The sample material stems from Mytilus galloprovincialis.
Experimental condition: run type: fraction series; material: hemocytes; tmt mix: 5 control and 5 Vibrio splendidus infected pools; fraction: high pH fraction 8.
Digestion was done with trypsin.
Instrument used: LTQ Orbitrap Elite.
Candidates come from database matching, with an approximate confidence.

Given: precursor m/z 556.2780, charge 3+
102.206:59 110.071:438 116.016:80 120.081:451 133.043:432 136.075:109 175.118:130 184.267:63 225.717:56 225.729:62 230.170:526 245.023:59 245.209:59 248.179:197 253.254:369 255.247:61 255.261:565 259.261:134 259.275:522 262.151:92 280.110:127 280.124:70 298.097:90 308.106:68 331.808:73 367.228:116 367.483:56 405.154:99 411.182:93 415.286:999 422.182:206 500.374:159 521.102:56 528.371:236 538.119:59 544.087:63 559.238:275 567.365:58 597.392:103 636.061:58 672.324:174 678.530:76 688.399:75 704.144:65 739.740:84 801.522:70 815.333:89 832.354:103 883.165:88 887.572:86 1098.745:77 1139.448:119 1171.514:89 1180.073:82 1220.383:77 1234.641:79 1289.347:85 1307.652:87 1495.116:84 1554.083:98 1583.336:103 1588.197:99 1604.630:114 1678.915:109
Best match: GK[+229.1629]LC[+57.0215]FC[+57.0215]LHC[+57.0215]SR
Reliability: 99%
Modified residues: a TMT 6/10/11-plex tag on K2, carbamidomethylation on C4, carbamidomethylation on C6 and carbamidomethylation on C9 | Monoisotopic mass: 1665.8105 Da | Error: +1.0 ppm | Explained intensity: 49% | Backbone bonds with an ion: 9 of 10 | Precursor neutral mass: 1665.812 Da | Residues whose order the peaks leave open: G1-K2
Ions assigned: {"imm. H": 110.071, "imm. F": 120.081, "imm. C(cam)": 133.043, "y1": 175.118, "whole tag": 230.170, "y2": 262.151, "y4++": 280.124, "y3-NH3": 405.154, "int(C[+57.0215]LH)": 411.182, "b2": 415.286, "y3": 422.182, "a3": 500.374, "b3": 528.371, "y4": 559.238, "y5": 672.324, "b4": 688.399, "y6-NH3": 815.333, "y6": 832.354, "y8": 1139.448}